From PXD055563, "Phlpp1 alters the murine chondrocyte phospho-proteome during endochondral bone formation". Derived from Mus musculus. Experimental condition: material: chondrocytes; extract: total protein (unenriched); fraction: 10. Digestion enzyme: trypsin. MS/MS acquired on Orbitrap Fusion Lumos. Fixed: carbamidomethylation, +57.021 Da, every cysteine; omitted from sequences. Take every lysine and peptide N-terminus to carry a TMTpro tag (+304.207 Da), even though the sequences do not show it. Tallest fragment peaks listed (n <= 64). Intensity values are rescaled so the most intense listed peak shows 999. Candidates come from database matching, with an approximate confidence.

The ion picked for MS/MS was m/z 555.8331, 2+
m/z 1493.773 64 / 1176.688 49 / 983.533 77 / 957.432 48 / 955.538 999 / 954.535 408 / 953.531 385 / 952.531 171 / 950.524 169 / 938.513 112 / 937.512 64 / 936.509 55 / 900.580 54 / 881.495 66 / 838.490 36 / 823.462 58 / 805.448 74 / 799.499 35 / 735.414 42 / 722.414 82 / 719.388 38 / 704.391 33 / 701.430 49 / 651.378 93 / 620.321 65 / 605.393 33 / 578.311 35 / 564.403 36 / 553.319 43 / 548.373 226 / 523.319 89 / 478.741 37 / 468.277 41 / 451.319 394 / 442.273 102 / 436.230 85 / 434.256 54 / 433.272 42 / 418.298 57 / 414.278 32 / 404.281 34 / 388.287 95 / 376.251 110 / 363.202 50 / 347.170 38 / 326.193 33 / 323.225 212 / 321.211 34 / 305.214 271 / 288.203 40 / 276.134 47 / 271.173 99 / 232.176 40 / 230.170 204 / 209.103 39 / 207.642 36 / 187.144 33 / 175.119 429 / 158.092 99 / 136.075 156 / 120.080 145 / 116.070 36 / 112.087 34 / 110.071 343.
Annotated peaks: 112.087 (imm R-NH3), 120.080 (imm F), 158.092 (y1-NH3), 175.119 (y1), 271.173 (y2-NH3), 288.203 (y2), 305.214 (whole tag), 347.170 (int FQA), 376.251 (b1), 442.273 (y4-H2O), 523.319 (b2), 651.378 (b3), 722.414 (b4), 735.414 (y6), 805.448 (b5-H2O), 823.462 (b5)
Putative peptide: AFQATLR
P(correct): 98%
Modifications: only the fixed ones
Molecular formula: C44[13C]7H84N12[15N]2O13
Calculated monoisotopic mass: 1109.6518 Da
Error: -0.1 ppm
Explained intensity: 25%
Cleavages seen: 6 of 6
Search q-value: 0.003
From protein: Integrator complex assembly factor BRAT1 (Brat1, Q8C3R1)
Neutral mass: 1109.652 Da
Order not fixed by the main ion series: none